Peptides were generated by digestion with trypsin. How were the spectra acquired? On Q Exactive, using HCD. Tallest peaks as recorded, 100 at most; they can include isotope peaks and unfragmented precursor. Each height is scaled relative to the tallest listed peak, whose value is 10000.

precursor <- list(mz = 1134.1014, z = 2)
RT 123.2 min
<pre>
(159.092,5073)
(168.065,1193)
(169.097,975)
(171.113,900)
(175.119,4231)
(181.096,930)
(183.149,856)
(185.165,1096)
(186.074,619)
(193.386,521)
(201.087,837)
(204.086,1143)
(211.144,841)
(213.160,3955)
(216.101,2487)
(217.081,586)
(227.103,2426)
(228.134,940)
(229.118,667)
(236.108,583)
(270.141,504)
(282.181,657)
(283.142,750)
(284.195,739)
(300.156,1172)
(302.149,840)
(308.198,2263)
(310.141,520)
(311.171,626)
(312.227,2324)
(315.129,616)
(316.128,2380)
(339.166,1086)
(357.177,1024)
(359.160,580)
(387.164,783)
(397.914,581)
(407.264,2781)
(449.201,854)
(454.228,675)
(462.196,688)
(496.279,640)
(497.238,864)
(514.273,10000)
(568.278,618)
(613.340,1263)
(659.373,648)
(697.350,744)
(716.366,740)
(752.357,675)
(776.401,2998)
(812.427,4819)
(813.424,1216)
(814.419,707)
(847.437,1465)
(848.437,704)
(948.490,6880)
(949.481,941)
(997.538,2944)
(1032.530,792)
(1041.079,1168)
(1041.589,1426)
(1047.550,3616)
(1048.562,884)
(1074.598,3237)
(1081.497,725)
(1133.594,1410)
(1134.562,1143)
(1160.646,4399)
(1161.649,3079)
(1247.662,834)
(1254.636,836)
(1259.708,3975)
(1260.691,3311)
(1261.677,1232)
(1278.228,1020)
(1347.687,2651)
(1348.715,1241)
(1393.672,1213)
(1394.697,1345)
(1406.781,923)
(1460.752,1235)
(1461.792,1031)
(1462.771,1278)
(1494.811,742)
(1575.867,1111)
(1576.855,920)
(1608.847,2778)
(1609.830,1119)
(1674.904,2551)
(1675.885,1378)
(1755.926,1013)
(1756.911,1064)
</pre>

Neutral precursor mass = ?
2266.188 Da, found by subtracting 1.00728 from the m/z and multiplying the difference by 2.

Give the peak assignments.
y(1) = 175.119 | a(2) = 185.165 | b(2) = 213.160 | internal PNA = 283.142 | internal IVA = 284.195 | internal VAE = 300.156 | internal VPN = 311.171 | b(3) = 312.227 | internal DSFV = 449.201 | y(5) = 514.273 | y(6) = 613.340 | b(6) = 659.373 | y(7) = 776.401 | y(8) = 847.437 | y(8) isotope = 848.437 | y(9) = 948.490 | y(10) = 1047.550 | y(10) isotope = 1048.562 | y(11) = 1160.646 | y(11) isotope = 1161.649 | y(12) = 1259.708 | y(13) = 1406.781 | y(15) = 1608.847 | y(16) = 1755.926

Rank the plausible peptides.
VIVAEFDSFVLVTAYVPNAGR
Certainty: highly likely, 90%
Close rivals: n/a
Further peaks fit a co-eluting peptide: LAPPLVTLLSGEPEVQYVALR (2+), giving b(3) = 282.181 | y(9) = 1074.598 | y(12) = 1347.687 | y(15) = 1674.904